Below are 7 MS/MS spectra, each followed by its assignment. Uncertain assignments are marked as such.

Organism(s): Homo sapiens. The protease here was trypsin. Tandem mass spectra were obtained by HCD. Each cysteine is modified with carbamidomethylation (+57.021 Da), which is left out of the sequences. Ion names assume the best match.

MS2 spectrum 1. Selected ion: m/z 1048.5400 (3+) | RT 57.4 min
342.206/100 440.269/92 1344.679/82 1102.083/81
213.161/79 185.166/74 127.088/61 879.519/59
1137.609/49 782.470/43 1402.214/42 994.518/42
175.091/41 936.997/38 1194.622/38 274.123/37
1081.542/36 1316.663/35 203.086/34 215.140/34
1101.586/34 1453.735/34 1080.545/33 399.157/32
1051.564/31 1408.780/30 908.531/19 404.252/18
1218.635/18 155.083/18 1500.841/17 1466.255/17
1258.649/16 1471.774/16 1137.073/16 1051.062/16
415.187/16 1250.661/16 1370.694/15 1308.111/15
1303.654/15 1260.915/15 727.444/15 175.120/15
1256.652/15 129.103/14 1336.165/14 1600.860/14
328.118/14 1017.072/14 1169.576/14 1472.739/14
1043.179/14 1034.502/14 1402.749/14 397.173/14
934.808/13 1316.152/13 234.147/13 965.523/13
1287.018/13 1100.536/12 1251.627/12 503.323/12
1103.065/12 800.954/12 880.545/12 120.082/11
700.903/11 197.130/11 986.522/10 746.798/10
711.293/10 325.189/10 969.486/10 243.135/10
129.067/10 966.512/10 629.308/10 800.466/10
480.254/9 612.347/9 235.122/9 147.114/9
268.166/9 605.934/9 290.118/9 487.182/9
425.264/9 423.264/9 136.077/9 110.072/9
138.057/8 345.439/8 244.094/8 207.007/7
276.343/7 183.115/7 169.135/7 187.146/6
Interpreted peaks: 147.114 y1 +K | 234.147 y2 +S | 404.252 y4 +GL | 503.323 y5 +V | 1500.841 y13 | 800.466 y14(2+) +V | 936.997 y17(2+) +GTD | 994.518 y18(2+) +D | 1051.062 y19(2+) +L | 1101.586 y20(2+) +T | 1194.622 y22(2+) +N[Deamidated]A | 1316.663 y24(2+) +DE | 934.808 y26(3+) +IG | 1466.255 y27(2+) +E | 213.161 b2 +IV | 342.206 b3 +E | 1370.694 b25(2+) | 129.103 y1-H2O | 1336.165 y25-H2O(2+) | 1100.536 b21-H2O(2+) | 185.166 a2 | 415.187 EIGD internal | 120.082 imm. F | 1051.564 y19(2+) 13C | 1102.083 y20(2+) 13C
Suggested sequence: IVEIGDEN[Deamidated]ATLDGTDVLFTGREFFVGLSK
Conf.: 75%
Also possible: IVEIGDENATLDGTDVLFTGREFFVGLSK with an M+1 precursor 25%
Source protein: Putative hydrolase DDAH2 (DDAH2, O95865)
Taxon: Homo sapiens
Observed mass: 3142.598 Da

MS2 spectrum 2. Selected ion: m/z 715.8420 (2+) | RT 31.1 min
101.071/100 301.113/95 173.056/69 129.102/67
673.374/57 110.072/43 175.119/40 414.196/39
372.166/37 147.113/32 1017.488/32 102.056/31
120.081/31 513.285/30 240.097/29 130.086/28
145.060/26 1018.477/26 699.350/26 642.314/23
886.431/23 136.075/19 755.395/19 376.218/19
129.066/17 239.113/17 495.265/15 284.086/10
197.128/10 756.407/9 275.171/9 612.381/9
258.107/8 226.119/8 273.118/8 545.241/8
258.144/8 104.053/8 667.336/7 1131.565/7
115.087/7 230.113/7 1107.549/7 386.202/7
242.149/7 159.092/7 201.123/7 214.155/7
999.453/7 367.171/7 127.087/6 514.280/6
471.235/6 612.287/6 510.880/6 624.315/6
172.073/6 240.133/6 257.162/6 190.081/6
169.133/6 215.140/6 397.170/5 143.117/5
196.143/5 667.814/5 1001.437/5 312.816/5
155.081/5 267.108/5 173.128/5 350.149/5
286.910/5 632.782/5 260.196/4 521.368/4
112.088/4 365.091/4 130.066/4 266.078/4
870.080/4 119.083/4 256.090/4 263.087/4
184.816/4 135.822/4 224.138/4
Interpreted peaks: 147.113 y1 +K | 275.171 y2 +Q | 376.218 y3 +T | 513.285 y4 +H | 642.314 y5 +E | 755.395 y6 +L | 886.431 y7 +M | 1017.488 y8 +M | 173.056 b1 +[Carbamyl]-E | 301.113 b2 +Q | 414.196 b3 +I | 545.241 b4 +M | 129.102 y1-H2O | 130.086 y1-NH3 | 257.162 y2-H2O | 258.144 y2-NH3 | 495.265 y4-H2O | 624.315 y5-H2O | 284.086 b2-NH3 | 397.170 b3-NH3 | 145.060 a1 | 273.118 a2 | 386.202 a3 | 214.155 QI-CO internal | 230.113 TQ internal | 239.113 HT internal | 242.149 QI internal | 263.087 MM internal | 267.108 EH internal | 367.171 HTQ internal | 101.071 imm. Q | 102.056 imm. E | 104.053 imm. M | 110.072 imm. H
Suggested sequence: [Carbamyl]-EQIMMLEHTQK
Conf.: 99%
Also possible: n/a
Source protein: Guanylate-binding protein 6 (GBP6, Q6ZN66)
Taxon: Homo sapiens
Observed mass: 1429.669 Da
Order taken from the database: none

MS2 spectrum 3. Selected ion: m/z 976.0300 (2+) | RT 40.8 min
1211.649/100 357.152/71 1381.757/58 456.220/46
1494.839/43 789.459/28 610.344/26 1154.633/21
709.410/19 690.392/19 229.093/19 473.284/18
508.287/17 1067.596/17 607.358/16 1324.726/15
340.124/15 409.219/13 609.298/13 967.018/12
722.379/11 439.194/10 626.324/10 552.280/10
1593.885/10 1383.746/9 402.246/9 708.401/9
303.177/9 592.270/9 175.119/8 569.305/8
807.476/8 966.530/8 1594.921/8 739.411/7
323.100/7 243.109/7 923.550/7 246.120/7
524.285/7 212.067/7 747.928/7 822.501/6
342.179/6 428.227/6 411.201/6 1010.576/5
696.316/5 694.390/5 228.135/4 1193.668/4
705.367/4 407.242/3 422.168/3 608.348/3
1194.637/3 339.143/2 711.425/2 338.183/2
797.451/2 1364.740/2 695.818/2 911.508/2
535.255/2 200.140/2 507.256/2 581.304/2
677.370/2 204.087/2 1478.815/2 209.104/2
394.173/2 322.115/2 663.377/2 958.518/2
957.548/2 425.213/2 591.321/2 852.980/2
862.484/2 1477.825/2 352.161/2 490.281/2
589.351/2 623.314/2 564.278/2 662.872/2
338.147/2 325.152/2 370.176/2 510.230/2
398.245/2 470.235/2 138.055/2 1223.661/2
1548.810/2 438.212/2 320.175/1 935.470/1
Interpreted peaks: 175.119 y1 +R | 303.177 y2 +Q | 402.246 y3 +V | 473.284 y4 +A | 610.344 y5 +H | 709.410 y6 +V | 822.501 y7 +I | 923.550 y8 +T | 1010.576 y9 +S | 1067.596 y10 +G | 1154.633 y11 +S | 1211.649 y12 +G | 1324.726 y13 +I | 662.872 y13(2+) | 1381.757 y14 +G | 1494.839 y15 +L | 747.928 y15(2+) | 797.451 y16(2+) +V | 229.093 b2 +NN | 357.152 b3 +Q | 456.220 b4 +V | 569.305 b5 +L | 626.324 b6 +G | 739.411 b7 +I | 1548.810 b16 | 1364.740 y14-NH3 | 1477.825 y15-NH3 | 852.980 y17-NH3(2+) | 212.067 b2-NH3 | 339.143 b3-H2O | 340.124 b3-NH3 | 438.212 b4-H2O | 439.194 b4-NH3 | 552.280 b5-NH3 | 609.298 b6-NH3 | 722.379 b7-NH3 | 428.227 a4 | 966.530 precursor-H2O(2+) | 967.018 precursor-NH3(2+) | 200.140 QV-CO internal | 209.104 HA internal | 228.135 QV internal | 243.109 NQ internal | 342.179 NQV internal | 407.242 VHAV internal | 663.377 y13(2+) 13C | 1478.815 y15-NH3 13C
Suggested sequence: NNQVLGIGSGSTIVHAVQR with an M+1 precursor
Conf.: 90%
Also possible: n/a
Source protein: Ribose-5-phosphate isomerase (RPIA, P49247)
Taxon: Homo sapiens
Observed mass: 1950.045 Da (M+1 peak)
Order taken from the database: none

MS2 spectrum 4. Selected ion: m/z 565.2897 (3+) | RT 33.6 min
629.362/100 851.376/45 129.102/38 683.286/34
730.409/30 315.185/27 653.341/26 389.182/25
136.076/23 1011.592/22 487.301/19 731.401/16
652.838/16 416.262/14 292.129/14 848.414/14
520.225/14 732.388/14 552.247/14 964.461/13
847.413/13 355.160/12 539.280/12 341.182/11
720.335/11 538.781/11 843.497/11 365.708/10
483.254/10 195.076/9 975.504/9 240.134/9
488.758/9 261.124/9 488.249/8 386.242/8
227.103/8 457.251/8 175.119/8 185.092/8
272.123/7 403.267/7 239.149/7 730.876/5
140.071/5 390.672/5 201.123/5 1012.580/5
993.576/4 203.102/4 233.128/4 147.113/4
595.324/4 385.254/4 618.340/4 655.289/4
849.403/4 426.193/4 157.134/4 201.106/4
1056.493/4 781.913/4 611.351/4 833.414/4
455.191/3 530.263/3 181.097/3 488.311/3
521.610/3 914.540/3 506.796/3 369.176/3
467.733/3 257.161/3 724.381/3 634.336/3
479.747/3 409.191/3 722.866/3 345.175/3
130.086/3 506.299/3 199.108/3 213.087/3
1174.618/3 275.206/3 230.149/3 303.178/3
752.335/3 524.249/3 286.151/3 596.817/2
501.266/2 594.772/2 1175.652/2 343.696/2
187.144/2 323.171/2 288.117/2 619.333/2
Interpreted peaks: 147.113 y1 +K | 275.206 y2 +K | 403.267 y3 +Q | 629.362 y5 +PE | 315.185 y5(2+) | 730.409 y6 +T | 365.708 y6(2+) | 843.497 y7 +L | 1011.592 y9 +PA | 506.299 y9(2+) | 781.913 y13(2+) | 521.610 y13(3+) | 520.225 b4 | 683.286 b5 +Y | 851.376 b7 +PA | 964.461 b8 +L | 129.102 y1-H2O | 130.086 y1-NH3 | 385.254 y3-H2O | 386.242 y3-NH3 | 611.351 y5-H2O | 993.576 y9-H2O | 724.381 y12-H2O(2+) | 201.106 a2 | 655.289 a5 | 181.097 TP-H2O internal | 199.108 TP internal | 227.103 PE internal | 233.128 PY-CO internal | 257.161 QK internal | 261.124 PY internal | 292.129 YQ internal | 355.160 PEQ internal | 389.182 PYQ internal | 455.191 YQY internal | 483.254 PEQK internal | 552.247 PYQY internal | 720.335 PYQYPA internal | 136.076 imm. Y | 506.796 y9(2+) 13C
Suggested sequence: MPYQYPALTPEQKK
Conf.: 90%
Also possible: n/a
Source protein: Fructose-bisphosphate aldolase A (ALDOA, P04075)
Taxon: Homo sapiens
Observed mass: 1692.847 Da
Order taken from the database: P2-Q4, P6-A7, P10-E11

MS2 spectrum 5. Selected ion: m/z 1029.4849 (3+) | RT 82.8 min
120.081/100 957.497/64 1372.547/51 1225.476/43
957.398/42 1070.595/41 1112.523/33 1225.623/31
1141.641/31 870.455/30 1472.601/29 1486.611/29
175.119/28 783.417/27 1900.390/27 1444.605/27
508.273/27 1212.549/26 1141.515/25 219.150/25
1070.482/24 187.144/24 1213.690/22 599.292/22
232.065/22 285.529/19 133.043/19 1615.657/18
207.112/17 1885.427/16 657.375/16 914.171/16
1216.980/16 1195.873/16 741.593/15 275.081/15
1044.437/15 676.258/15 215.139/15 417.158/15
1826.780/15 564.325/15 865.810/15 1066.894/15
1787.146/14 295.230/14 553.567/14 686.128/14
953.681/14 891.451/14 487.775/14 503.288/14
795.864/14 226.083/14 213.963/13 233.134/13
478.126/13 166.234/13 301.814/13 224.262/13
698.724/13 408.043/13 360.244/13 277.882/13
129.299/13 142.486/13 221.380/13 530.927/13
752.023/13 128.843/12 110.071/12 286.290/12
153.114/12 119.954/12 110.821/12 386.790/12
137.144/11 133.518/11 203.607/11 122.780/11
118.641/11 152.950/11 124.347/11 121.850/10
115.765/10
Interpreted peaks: 175.119 y1 +R | 508.273 y3 +WF | 207.112 a2 | 120.081 imm. F | 133.043 imm. C(cam)
Suggested sequence: FSTFDRDQDLFVQNCAALSSGAFWFR with an M+1 precursor
Conf.: 60%
Also possible: n/a
Observed mass: 3085.433 Da (M+1 peak)

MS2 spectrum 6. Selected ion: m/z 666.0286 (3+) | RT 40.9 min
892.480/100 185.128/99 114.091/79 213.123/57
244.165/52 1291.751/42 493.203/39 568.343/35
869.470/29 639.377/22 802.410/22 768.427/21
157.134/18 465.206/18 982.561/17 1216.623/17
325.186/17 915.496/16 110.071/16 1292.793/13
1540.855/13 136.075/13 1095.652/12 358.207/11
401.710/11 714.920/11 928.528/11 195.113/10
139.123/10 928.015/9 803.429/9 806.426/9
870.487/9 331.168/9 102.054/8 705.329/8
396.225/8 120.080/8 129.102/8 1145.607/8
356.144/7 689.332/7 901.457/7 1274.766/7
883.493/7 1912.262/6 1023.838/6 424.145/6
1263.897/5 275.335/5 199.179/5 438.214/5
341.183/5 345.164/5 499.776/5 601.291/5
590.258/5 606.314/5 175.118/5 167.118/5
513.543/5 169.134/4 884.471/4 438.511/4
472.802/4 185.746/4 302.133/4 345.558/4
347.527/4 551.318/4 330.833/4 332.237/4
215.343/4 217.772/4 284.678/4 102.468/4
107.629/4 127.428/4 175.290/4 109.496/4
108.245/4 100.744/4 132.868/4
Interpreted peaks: 244.165 y2 +PK | 358.207 y3 +N | 568.343 y5 +PL | 284.678 y5(2+) | 639.377 y6 +A | 768.427 y7 +E | 869.470 y8 +T | 982.561 y9 +L | 1095.652 y10 +L | 1291.751 y12 +PV | 714.920 y13(2+) +H | 892.480 y16(2+) +PEE | 928.015 y17(2+) +A | 213.123 b2 +[Acetyl]-VA | 705.329 b6 | 901.457 b8 +PV | 129.102 y1-H2O | 341.183 y3-NH3 | 551.318 y5-NH3 | 1540.855 y14-NH3 | 883.493 y16-H2O(2+) | 195.113 b2-H2O | 114.091 a1 | 185.128 a2 | 302.133 TEA internal | 325.186 PLN internal | 356.144 PEE internal | 396.225 APLN internal | 493.203 PEEH internal | 590.258 PEEHP internal | 102.054 imm. E | 110.071 imm. H
Suggested sequence: [Acetyl]-VAPEEHPVLLTEAPLNPK
Conf.: 99%
Also possible: n/a
Observed mass: 1995.064 Da
Order taken from the database: P3-E5, P7-V8, P14-L15, P17-K18

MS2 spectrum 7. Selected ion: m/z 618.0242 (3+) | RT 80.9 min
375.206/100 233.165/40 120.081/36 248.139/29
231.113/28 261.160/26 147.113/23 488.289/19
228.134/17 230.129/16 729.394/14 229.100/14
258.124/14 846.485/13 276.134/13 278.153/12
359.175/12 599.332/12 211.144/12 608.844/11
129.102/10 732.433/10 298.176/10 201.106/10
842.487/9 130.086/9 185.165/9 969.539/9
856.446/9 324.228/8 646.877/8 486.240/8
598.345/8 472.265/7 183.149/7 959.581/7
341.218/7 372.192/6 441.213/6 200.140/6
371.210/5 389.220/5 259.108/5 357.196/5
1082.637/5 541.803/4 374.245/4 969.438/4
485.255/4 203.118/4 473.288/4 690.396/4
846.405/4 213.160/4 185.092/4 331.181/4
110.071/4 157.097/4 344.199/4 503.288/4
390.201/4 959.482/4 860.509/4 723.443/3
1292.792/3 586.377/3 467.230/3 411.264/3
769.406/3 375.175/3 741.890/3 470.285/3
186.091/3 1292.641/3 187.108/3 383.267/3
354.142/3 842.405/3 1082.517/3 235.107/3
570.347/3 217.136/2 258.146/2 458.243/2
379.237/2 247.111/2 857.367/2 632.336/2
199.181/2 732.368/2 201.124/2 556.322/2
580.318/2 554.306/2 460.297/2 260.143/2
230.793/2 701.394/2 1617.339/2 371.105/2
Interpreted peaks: 147.113 y1 +K | 390.201 y3 +NQ[Deamidated] | 503.288 y4 +I | 632.336 y5 +E | 485.255 y8(2+) +ISH | 541.803 y9(2+) +I | 598.345 y10(2+) +L | 646.877 y11(2+) +P | 690.396 y12(2+) +S | 261.160 b2 +LF | 374.245 b3 +L | 129.102 y1-H2O | 130.086 y1-NH3 | 258.146 y2-H2O | 372.192 y3-H2O | 233.165 a2 | 298.176 SPL internal | 324.228 PLI internal | 354.142 SHE internal | 411.264 SPLI internal | 467.230 ISHE internal | 110.071 imm. H | 120.081 imm. F
Suggested sequence: LFLVSPLIISHEINQ[Deamidated]K
Conf.: 75%
Also possible: LFLVSPLIISHEIN[Deamidated]QK 25%
Source protein: G protein-activated inward rectifier potassium channel 4 (KCNJ5, P48544)
Taxon: Homo sapiens
Observed mass: 1851.051 Da